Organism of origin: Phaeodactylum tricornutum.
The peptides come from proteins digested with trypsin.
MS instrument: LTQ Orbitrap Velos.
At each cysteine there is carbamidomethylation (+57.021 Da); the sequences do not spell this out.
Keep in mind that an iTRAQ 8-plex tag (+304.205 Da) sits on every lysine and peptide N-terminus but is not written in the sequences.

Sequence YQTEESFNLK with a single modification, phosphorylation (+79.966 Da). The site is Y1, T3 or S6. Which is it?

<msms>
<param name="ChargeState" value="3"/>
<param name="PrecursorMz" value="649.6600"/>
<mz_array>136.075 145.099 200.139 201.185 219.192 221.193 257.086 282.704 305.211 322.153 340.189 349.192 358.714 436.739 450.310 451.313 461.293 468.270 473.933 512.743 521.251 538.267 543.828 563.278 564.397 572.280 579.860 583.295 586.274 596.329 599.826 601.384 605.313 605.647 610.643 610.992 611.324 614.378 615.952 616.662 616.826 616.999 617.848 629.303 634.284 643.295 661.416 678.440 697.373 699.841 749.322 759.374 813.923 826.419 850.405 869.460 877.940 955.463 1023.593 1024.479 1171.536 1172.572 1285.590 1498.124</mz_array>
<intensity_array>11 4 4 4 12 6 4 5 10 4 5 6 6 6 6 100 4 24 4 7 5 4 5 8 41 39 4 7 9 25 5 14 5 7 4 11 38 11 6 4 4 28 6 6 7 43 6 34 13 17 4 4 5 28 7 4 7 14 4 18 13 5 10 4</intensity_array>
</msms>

S6 is the site: YQTEES[+79.9663]FNLK. Fits S6, not T3: b3 at 697.373, b4 at 826.419 and b5 at 955.463. What is seen for b1 at 468.270, b2 at 596.329 and b4 at 826.419 fits S6 and does not fit Y1.

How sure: very high
Peak labels:
mz,ion
451.313,y1
564.397,y2
678.440,y3
616.999,prec-H3PO4^3+
826.419,b4
596.329,b2
468.270,b1
1024.479,b6-H3PO4
955.463,b5
1171.536,b7-H3PO4
697.373,b3
136.075,Imm-Y
305.211,cleaved tag
1285.590,b8-H3PO4
661.416,y3-NH3
282.704,y2^2+